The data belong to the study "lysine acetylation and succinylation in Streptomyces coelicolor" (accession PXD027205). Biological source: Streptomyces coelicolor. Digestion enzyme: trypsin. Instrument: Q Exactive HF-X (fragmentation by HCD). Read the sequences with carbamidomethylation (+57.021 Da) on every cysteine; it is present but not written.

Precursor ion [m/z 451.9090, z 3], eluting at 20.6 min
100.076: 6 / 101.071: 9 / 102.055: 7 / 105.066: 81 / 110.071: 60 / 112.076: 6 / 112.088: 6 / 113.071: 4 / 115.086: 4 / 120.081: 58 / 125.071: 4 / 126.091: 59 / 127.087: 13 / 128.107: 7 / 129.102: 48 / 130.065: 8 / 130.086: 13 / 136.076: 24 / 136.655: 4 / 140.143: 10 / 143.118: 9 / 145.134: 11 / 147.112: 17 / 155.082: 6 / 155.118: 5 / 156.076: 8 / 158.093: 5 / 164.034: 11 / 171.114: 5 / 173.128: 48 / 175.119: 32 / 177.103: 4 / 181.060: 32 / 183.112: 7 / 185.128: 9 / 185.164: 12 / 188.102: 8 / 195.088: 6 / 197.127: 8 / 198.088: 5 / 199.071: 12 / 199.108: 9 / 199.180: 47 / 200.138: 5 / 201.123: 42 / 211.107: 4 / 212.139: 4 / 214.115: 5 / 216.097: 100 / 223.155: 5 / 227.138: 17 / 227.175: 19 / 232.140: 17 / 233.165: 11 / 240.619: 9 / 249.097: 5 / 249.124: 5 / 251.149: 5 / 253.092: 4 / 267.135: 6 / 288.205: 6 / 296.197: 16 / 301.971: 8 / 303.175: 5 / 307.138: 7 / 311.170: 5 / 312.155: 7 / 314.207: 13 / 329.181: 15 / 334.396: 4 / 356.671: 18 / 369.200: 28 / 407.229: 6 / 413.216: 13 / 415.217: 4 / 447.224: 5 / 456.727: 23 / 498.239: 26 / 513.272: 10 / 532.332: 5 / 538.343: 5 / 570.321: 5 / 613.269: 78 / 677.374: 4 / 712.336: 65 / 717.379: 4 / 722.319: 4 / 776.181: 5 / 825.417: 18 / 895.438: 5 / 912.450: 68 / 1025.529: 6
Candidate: SQLLSLVDEHGR (confidence 99%)
Modified residues: none
Molecular formula: C57H96N18O20
Mass error: +0.3 ppm
Matched intensity: 57%
Bonds covered: 10 of 11
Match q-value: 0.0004
Protein match: ATP-binding protein (SCO5169, Q9FBI9)
Residues: 56-67
Protein's organism: Streptomyces coelicolor
Precursor neutral mass: 1352.705 Da
Fragment assignments:
* 216.097 = b2
* 613.269 = y5
* 912.450 = y8
* 712.336 = y6
* 110.071 = immonium H
* 173.128 = int(LS-CO)
* 199.180 = int(LL-CO)
* 201.123 = int(LS)
* 175.119 = y1
* 369.200 = y3
* 498.239 = y4
* 456.727 = y8++
* 227.175 = int(LL)
* 356.671 = y6++
* 825.417 = y7
* 232.140 = y2
* 296.197 = int(LLS-H2O)
* 329.181 = b3
* 413.216 = y7++
* 314.207 = int(LLS)
* 199.071 = b2-NH3
* 513.272 = y9++
* 240.619 = y4-H2O++
* 101.071 = immonium Q
* 188.102 = a2
* 183.112 = int(LS-H2O)
* 312.155 = b3-NH3
* 307.138 = y5++
* 102.055 = immonium E
* 1025.529 = y9
* 112.088 = immonium R-NH3
* 195.088 = int(HG)
* 311.170 = b3-H2O
* 198.088 = b2-H2O
* 158.093 = y1-NH3
* 415.217 = int(SLVD)